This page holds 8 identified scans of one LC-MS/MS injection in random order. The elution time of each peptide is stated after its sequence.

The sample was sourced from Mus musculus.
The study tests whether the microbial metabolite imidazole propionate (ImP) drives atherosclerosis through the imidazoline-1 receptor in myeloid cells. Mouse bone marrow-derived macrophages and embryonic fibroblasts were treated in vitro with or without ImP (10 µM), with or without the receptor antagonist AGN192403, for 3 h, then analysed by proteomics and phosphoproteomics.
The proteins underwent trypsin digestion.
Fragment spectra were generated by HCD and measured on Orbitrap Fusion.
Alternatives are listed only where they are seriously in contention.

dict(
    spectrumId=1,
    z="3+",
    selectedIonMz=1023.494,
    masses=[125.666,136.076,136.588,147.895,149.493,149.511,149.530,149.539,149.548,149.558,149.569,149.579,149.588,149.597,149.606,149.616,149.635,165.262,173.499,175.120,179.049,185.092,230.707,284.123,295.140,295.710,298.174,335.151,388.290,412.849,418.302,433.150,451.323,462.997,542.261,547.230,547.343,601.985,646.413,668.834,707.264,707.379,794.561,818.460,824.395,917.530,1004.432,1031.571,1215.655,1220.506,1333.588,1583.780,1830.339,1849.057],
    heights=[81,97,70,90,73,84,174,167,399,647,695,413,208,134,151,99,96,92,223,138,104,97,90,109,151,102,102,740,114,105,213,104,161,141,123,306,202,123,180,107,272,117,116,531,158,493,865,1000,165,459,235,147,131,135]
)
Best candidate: [TMTpro]-IEVGDVNPSQTQYISEPSLC[Carbamidomethyl]PDC[Carbamidomethyl]R [almost certain, 99%]
Ions assigned: 175.120 y_1+ | 335.151 y_2+ | 547.230 y_4+ | 707.264 y_5+ | 1004.432 y_8+ | 1220.506 y_10+ | 1333.588 y_11+ | 418.302 b_1+ | 547.343 b_2+ | 646.413 b_3+ | 818.460 b_5+ | 917.530 b_6+ | 1031.571 b_7+ | 1215.655 b_9+ | 433.150 y_3-NH3+ | 185.092 internal PS | 298.174 internal PSL | 542.261 internal PSQTQ | 136.076 Imm-Y
Elution time: 219.8 minutes

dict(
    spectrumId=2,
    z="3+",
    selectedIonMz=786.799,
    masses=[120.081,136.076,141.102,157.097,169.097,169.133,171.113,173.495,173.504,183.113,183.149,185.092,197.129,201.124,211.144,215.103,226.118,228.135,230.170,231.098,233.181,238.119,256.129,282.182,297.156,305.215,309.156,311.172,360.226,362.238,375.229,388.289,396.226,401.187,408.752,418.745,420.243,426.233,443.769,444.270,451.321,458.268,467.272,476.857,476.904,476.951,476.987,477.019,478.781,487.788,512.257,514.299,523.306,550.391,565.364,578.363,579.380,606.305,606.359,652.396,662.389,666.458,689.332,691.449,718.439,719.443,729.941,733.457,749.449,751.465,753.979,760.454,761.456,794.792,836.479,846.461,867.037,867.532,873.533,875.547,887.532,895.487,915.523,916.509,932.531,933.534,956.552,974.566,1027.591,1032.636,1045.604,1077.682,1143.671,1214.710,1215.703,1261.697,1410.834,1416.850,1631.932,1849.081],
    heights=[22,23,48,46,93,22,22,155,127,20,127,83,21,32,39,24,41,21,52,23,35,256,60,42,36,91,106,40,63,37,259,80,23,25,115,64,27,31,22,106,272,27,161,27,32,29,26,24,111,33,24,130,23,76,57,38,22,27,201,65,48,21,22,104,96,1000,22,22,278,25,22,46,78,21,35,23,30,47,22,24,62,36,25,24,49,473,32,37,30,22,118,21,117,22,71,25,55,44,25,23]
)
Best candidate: [TMTpro]-GPFLPASAVAPIPSPSNK[TMTpro] [highly likely, 90%]
Ions assigned: 451.321 y_1+ | 565.364 y_2+ | 652.396 y_3+ | 749.449 y_4+ | 375.229 y_4++ | 836.479 y_5+ | 418.745 y_5++ | 933.534 y_6+ | 467.272 y_6++ | 1143.671 y_8+ | 1214.710 y_9+ | 362.238 b_1+ | 606.359 b_3+ | 719.443 b_4+ | 887.532 b_6+ | 974.566 b_7+ | 1045.604 b_8+ | 1215.703 b_10+ | 915.523 y_6-H2O+ | 916.509 y_6-NH3+ | 458.268 y_6-H2O++ | 956.552 b_7-H2O+ | 1027.591 b_8-H2O+ | 578.363 a_3+ | 691.449 a_4+ | 141.102 internal PA-CO | 157.097 internal PS-CO | 169.097 internal PA | 171.113 internal AV | 183.149 internal LP-CO | 185.092 internal PS | 211.144 internal LP | 238.119 internal PAS-H2O | 256.129 internal PAS | 282.182 internal LPA | 426.233 internal PASAV | 120.081 Imm-F | 305.215 intact tag
Elution time: 253.8 minutes

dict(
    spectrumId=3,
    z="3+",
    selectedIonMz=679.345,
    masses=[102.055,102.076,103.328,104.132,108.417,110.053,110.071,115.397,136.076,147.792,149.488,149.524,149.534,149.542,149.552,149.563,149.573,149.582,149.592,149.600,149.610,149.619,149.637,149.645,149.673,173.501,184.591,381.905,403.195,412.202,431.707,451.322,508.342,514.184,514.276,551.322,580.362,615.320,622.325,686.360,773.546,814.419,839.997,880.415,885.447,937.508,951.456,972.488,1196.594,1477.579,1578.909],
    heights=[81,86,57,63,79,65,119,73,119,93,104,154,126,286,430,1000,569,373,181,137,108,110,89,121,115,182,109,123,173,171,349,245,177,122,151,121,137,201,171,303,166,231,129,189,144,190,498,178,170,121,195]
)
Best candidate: [TMTpro]-MGENSGALSAQATAGPGGR [almost certain, 99%]
Ions assigned: 514.276 y_6+ | 615.320 y_7+ | 686.360 y_8+ | 814.419 y_9+ | 885.447 y_10+ | 972.488 y_11+ | 622.325 b_3+ | 880.415 b_6+ | 951.456 b_7+ | 1196.594 y_14-NH3+ | 102.055 Imm-E
Elution time: 85.2 minutes

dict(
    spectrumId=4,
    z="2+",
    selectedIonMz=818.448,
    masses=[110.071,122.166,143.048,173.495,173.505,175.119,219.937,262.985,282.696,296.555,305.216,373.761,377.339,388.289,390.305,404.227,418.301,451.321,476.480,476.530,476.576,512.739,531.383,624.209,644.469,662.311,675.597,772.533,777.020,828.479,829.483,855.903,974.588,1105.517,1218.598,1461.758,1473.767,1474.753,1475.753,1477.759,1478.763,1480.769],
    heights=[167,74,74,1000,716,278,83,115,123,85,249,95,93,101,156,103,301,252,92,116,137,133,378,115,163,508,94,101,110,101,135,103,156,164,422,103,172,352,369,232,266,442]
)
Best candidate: [TMTpro]-ILIQSDEETQR [almost certain, 99%]
Ions assigned: 175.119 y_1+ | 404.227 y_3+ | 662.311 y_5+ | 1105.517 y_9+ | 1218.598 y_10+ | 418.301 b_1+ | 531.383 b_2+ | 644.469 b_3+ | 772.533 b_4+ | 974.588 b_6+ | 390.305 a_1+ | 305.216 intact tag
Elution time: 113.5 minutes

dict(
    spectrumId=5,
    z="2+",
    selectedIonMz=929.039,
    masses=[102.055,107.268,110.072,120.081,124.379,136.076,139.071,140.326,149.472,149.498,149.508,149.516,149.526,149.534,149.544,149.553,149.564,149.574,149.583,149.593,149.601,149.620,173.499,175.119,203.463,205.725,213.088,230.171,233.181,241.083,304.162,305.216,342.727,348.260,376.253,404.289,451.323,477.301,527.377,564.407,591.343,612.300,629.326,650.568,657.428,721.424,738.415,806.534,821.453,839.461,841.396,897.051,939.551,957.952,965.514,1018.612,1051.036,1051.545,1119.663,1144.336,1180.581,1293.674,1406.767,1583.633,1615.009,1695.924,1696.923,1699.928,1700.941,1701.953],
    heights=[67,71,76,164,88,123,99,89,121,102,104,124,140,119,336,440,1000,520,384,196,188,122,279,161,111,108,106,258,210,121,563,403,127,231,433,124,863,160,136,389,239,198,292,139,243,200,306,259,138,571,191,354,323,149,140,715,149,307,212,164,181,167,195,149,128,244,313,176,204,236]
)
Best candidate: [TMTpro]-ATGGFTPDELLK[TMTpro] [almost certain, 99%]
Ions assigned: 451.323 y_1+ | 564.407 y_2+ | 806.534 y_4+ | 1018.612 y_6+ | 1119.663 y_7+ | 376.253 b_1+ | 477.301 b_2+ | 591.343 b_4+ | 738.415 b_5+ | 839.461 b_6+ | 1051.545 b_8+ | 1180.581 b_9+ | 1293.674 b_10+ | 1406.767 b_11+ | 821.453 b_6-H2O+ | 348.260 a_1+ | 102.055 Imm-E | 120.081 Imm-F | 305.216 intact tag
Elution time: 216.5 minutes

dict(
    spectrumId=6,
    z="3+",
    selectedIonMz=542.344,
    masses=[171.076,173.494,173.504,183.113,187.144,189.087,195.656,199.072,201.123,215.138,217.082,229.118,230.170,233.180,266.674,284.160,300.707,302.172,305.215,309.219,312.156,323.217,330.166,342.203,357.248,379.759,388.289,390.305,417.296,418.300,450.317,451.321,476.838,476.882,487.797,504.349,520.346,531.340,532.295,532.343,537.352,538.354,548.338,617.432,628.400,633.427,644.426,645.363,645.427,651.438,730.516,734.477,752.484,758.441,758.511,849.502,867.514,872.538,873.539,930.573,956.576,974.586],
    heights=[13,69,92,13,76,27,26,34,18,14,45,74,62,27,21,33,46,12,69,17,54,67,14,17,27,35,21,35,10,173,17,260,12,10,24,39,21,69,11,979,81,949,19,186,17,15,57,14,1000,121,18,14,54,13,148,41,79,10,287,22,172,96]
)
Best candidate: [TMTpro]-LNILDTLSK[TMTpro] [almost certain, 99%]
Ions assigned: 451.321 y_1+ | 538.354 y_2+ | 651.438 y_3+ | 752.484 y_4+ | 867.514 y_5+ | 418.300 b_1+ | 532.343 b_2+ | 645.427 b_3+ | 758.511 b_4+ | 873.539 b_5+ | 974.586 b_6+ | 520.346 y_2-H2O+ | 633.427 y_3-H2O+ | 734.477 y_4-H2O+ | 849.502 y_5-H2O+ | 628.400 b_3-NH3+ | 956.576 b_6-H2O+ | 390.305 a_1+ | 504.349 a_2+ | 617.432 a_3+ | 730.516 a_4+ | 183.113 internal LS-H2O | 187.144 internal TL-CO | 189.087 internal DT-CO | 199.072 internal DT-H2O | 201.123 internal LS | 215.138 internal TL | 217.082 internal DT | 229.118 internal LD | 284.160 internal TLS-H2O | 302.172 internal TLS | 312.156 internal LDT-H2O | 330.166 internal LDT | 342.203 internal ILD | 305.215 intact tag
Elution time: 269.7 minutes

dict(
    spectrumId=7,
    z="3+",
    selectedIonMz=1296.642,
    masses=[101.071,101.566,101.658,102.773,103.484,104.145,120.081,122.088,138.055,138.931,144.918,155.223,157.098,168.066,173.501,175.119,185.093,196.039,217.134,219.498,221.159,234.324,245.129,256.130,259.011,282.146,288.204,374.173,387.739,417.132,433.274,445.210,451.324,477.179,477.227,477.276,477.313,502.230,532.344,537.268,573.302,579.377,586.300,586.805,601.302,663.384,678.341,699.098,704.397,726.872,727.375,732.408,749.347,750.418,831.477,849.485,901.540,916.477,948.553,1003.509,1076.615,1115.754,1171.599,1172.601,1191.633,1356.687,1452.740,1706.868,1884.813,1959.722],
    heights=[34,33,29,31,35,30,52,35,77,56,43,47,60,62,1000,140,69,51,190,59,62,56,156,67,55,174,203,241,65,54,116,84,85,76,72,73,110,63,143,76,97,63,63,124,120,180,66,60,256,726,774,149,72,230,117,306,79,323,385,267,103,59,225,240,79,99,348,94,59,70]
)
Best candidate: [TMTpro]-QVMSVVQDEESGLPFEAGVEPPSPASPDSVTELR [almost certain, 99%]
Ions assigned: 175.119 y_1+ | 288.204 y_2+ | 704.397 y_6+ | 916.477 y_8+ | 1003.509 y_9+ | 1171.599 y_11+ | 586.300 y_11++ | 678.341 y_13++ | 1452.740 y_14+ | 726.872 y_14++ | 433.274 b_1+ | 532.344 b_2+ | 663.384 b_3+ | 750.418 b_4+ | 849.485 b_5+ | 948.553 b_6+ | 1076.615 b_7+ | 1191.633 b_8+ | 1706.868 b_13+ | 732.408 b_4-H2O+ | 831.477 b_5-H2O+ | 157.098 internal GV | 185.093 internal PS | 217.134 internal PF-CO | 245.129 internal PF | 256.130 internal SPA | 282.146 internal PPS | 374.173 internal PFE | 445.210 internal PFEA | 502.230 internal PFEAG | 537.268 internal PPSPAS | 601.302 internal PFEAGV | 101.071 Imm-Q | 120.081 Imm-F | 727.375 y_14++ isotope | 1172.601 y_11+ isotope
Elution time: 300.8 minutes

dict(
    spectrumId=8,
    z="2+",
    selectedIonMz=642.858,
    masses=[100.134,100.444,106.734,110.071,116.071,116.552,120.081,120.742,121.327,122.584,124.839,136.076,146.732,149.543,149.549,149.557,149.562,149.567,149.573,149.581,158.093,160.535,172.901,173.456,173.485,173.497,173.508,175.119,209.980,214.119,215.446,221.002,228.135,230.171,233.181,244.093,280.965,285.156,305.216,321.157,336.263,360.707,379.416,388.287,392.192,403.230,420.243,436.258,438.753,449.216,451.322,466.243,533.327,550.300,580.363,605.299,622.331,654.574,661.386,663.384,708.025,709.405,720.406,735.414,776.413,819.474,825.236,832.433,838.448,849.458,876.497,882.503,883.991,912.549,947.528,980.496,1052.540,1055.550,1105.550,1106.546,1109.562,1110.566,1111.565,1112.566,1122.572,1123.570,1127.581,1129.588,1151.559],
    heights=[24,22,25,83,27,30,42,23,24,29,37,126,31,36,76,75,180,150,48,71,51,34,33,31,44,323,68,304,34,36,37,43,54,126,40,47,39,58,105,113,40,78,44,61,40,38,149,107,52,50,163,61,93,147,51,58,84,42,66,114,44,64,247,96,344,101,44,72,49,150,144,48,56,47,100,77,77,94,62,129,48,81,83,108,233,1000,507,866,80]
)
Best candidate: [TMTpro]-MNLGVGAYR [almost certain, 99%]
Ions assigned: 175.119 y_1+ | 466.243 y_4+ | 622.331 y_6+ | 735.414 y_7+ | 849.458 y_8+ | 436.258 b_1+ | 550.300 b_2+ | 663.384 b_3+ | 720.406 b_4+ | 819.474 b_5+ | 876.497 b_6+ | 947.528 b_7+ | 158.093 y_1-NH3+ | 321.157 y_2-NH3+ | 392.192 y_3-NH3+ | 449.216 y_4-NH3+ | 832.433 y_8-NH3+ | 214.119 internal GVG | 228.135 internal VGA | 285.156 internal NLG | 136.076 Imm-Y | 305.216 intact tag
Elution time: 121.5 minutes